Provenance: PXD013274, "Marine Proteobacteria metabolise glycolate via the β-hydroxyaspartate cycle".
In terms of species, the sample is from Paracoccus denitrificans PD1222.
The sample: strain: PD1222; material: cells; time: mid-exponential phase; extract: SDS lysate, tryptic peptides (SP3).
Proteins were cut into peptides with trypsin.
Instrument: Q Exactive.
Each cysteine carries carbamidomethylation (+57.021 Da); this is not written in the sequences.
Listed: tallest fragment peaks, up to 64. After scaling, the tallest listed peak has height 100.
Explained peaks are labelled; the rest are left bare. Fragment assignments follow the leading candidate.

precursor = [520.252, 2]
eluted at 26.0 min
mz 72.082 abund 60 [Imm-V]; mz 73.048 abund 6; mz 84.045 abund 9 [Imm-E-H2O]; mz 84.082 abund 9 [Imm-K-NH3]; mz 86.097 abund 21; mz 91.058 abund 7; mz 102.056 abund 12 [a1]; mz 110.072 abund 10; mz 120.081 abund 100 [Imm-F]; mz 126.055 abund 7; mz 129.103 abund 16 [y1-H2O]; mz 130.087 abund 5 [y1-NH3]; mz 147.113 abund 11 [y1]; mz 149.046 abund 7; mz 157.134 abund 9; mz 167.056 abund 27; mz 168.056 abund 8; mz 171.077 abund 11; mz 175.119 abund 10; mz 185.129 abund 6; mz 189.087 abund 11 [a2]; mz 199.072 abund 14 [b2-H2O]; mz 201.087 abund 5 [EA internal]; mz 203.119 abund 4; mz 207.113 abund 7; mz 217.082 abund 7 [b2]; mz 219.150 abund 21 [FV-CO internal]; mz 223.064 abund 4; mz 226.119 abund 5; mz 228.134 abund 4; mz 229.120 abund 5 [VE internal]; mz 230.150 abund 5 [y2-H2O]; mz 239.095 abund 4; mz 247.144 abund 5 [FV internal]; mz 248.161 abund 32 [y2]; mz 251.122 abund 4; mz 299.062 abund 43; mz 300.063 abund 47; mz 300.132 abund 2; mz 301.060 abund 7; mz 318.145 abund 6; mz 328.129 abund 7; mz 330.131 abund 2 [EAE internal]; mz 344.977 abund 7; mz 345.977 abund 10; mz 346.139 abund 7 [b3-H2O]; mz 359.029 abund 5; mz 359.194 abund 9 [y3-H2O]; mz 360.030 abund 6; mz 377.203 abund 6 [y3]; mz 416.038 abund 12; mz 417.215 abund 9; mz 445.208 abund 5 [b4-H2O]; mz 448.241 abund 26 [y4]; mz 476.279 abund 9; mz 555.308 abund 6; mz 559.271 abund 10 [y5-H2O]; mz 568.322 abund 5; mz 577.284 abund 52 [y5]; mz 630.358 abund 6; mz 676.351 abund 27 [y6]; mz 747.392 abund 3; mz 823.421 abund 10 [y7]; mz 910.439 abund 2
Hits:
* ESFVEAETK (99%)
Modifications: none; Formula: C45H70N10O18; Intensity explained: 58%; Bond coverage: 7 of 8; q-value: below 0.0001; Source protein: DNA-binding protein (Pden_2263, A1B4B1); Protein positions: 169-177; Organism: Paracoccus denitrificans; Measured neutral mass: 1038.489 Da; Residues whose order the peaks leave open: E1-S2